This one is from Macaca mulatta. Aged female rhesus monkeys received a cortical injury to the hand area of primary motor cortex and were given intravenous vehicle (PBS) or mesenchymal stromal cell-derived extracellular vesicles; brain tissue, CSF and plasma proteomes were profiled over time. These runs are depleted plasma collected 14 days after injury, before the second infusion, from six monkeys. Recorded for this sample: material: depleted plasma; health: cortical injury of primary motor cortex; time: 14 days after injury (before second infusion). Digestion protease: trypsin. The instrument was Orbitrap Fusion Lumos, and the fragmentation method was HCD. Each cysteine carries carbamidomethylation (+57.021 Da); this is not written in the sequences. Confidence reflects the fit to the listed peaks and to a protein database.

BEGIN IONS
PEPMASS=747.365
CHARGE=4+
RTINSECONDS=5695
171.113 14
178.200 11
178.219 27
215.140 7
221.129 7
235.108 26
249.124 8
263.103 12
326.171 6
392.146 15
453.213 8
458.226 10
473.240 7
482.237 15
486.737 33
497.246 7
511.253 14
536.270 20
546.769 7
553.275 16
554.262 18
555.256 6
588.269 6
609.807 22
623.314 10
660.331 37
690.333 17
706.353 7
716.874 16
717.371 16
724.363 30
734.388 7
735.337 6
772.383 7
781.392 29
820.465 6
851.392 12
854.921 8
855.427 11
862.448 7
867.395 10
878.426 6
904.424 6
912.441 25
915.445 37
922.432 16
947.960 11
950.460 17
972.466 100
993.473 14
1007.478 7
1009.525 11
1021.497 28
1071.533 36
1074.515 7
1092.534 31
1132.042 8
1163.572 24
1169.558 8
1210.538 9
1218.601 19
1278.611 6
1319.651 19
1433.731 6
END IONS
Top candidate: AVDTVHTPEAAAN(+0.98)FELTFVGPQHAGSYR, very high
Chemical formula: C133H196N36O43; Share of listed intensity explained: 78%; Bonds covered: 18 of 27; Stretches of unproven order: A1-V2, D3-H6, P8-E9, P21-Q22, G25-R28
What each peak is: y4 482.237, y5 553.275, y6 690.333, y8 915.445, y8++ 458.226, y9 972.466, y9++ 486.737, y10 1071.533, y10++ 536.270, y11 1218.601, y11++ 609.807, y12 1319.651, y12++ 660.331, y13++ 716.874, y14++ 781.392, y15++ 854.921, y16++ 912.441, y17++ 947.960, y21++ 1132.042, b2 171.113, b6 623.314, b7 724.363, b9 950.460, b10 1021.497, b10++ 511.253, b11 1092.534, b11++ 546.769, b12 1163.572, b13 1278.611, y14-H2O++ 772.383, b7-H2O 706.353, b11-H2O 1074.515, LT internal 215.140, TF-CO internal 221.129, N(+0.98)F-CO internal 235.108, TF internal 249.124, N(+0.98)F internal 263.103, N(+0.98)FE internal 392.146, DTVH internal 453.213, y13++ 13C 717.371, y15++ 13C 855.427